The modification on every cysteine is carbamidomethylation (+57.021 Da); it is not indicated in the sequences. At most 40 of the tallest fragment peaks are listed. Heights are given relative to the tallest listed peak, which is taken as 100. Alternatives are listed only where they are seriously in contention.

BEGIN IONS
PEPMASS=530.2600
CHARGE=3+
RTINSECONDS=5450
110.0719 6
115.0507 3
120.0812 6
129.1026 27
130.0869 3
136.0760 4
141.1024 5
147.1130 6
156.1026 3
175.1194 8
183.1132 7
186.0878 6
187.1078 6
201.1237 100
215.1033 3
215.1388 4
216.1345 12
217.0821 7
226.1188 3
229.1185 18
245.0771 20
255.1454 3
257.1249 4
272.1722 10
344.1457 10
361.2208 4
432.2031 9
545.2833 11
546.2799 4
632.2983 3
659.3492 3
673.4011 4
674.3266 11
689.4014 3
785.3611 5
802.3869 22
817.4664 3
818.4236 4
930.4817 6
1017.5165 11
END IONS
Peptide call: DLDEVSKQELCPR
Probability correct: 99%
Mods: only the fixed ones
Bond coverage: 10 of 12
Protein: SLIT and NTRK-like protein 5 (SLITRK5, O94991)
Position in protein: 274-286
Taxon: Homo sapiens
Order not fixed by the main ion series: D1-L2, E4-V5
Assigned peaks: y1 at 175.1194, internal-VS at 187.1078, a2 at 201.1237, internal-SK at 216.1345, internal-DE-CO at 217.0821, b2 at 229.1185, internal-DE at 245.0771, y2-NH3 at 255.1454, y2 at 272.1722, b3 at 344.1457, y3 at 432.2031, y4 at 545.2833, y5 at 674.3266, y6-NH3 at 785.3611, y6 at 802.3869, y7 at 930.4817, y8 at 1017.5165

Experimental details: Source organism: Homo sapiens. Recorded for this sample: strain: HEK293T; material: cells; method: Q Exactive, data-dependent MS/MS. Proteins were cut into peptides with trypsin. The fragments were produced by HCD.